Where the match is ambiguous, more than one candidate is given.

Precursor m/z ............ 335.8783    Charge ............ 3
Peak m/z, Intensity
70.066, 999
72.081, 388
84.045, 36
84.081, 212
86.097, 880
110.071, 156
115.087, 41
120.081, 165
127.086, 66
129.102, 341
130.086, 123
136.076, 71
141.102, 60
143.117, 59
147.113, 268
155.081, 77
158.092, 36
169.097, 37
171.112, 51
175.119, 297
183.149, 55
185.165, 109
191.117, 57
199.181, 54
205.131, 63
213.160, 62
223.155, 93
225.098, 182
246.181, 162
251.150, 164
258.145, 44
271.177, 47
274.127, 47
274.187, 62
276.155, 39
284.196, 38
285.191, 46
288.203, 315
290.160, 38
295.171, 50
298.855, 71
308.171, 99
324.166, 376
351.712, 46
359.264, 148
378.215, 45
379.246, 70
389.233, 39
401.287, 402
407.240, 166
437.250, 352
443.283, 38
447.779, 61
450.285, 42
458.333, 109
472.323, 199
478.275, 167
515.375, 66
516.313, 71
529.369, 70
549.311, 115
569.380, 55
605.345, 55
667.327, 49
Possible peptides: {"SHVLPALIR": "99%"}
Mods: none | Monoisotopic mass: 1004.6131 Da | Precursor mass error: -0.0 ppm | Bond coverage: 7 of 8 | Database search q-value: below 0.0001 | Protein: GDP-L-fucose synthase (fcl, A0ABY0UUW4) | Precursor neutral mass: 1004.613 Da | Residues whose order the peaks leave open: S1-H2
Identified fragments: {"175.119": "y1", "288.203": "y2", "401.287": "y3", "472.323": "y4", "569.380": "y5", "285.191": "y5(2+)", "225.098": "b2", "324.166": "b3", "437.250": "b4", "605.345": "b6", "158.092": "y1-NH3", "271.177": "y2-NH3", "141.102": "internal-PA-CO", "169.097": "internal-PA", "185.165": "internal-VL-CO", "213.160": "internal-VL", "70.066": "Imm-P", "72.081": "Imm-V", "86.097": "Imm-L/I", "110.071": "Imm-H"}
Probable co-eluting peptide: HLGVAAVIVK [z=3] - y1 147.113, y2 246.181, b2 251.150, b3 308.171, y3 359.264, b4 407.240, y4 458.333, b5 478.275, y5 529.369, b6 549.311

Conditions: Species: Maribacter sp. MAR_2009_72. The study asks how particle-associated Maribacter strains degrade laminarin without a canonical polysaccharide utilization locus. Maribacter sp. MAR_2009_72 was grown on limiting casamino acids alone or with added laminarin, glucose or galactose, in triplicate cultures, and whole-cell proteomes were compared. Sample conditions: strain: MAR_2009_72 (DSM 29384); material: cells; medium: HaHa_100V with 0.3 g/L casamino acids; treatment: galactose; dose: 2 g/L; time: harvest at OD600 0.25. Digestion: trypsin. The spectra come from Q Exactive HF, and fragmentation was by HCD.